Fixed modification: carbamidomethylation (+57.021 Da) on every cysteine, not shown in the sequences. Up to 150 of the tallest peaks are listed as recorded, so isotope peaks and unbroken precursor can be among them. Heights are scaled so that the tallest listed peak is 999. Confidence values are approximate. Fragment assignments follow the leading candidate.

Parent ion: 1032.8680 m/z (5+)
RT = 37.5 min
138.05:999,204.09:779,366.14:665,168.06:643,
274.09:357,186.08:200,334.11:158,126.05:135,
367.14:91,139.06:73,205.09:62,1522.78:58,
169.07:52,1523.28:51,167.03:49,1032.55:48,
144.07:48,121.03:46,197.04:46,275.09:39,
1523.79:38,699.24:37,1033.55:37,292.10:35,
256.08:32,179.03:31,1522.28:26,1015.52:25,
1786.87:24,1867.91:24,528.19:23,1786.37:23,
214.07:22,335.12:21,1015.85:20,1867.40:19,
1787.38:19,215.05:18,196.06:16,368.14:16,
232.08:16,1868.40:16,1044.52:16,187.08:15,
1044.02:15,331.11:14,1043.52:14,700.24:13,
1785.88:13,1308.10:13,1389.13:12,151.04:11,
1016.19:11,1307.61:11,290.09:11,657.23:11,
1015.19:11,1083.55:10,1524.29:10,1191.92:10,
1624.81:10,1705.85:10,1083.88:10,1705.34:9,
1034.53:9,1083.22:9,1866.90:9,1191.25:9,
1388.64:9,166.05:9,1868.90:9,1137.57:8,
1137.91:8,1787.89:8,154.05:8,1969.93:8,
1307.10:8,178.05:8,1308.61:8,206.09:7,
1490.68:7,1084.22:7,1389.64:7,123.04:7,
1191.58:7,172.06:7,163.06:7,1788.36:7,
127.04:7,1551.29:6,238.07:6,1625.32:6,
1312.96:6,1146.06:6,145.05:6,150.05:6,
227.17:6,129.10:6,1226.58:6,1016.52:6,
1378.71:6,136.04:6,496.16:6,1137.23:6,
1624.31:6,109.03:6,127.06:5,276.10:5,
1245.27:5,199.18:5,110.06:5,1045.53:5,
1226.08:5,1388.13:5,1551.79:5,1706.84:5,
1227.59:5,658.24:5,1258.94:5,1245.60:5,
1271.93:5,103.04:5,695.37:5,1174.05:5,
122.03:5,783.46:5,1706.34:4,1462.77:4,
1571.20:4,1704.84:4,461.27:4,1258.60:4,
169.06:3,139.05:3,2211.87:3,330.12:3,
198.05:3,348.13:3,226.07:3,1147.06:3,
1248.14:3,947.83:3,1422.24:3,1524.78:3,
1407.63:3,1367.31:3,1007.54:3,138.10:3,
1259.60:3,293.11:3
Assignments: none
Proposed peptide: unidentified
Precursor neutral mass: 5159.304 Da

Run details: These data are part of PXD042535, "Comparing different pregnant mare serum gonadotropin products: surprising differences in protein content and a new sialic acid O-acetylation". The origin of the sample is Equus caballus. The sample: material: pregnant mare serum gonadotropin product; product: company A. The protease here was trypsin. Spectra were acquired on Q Exactive.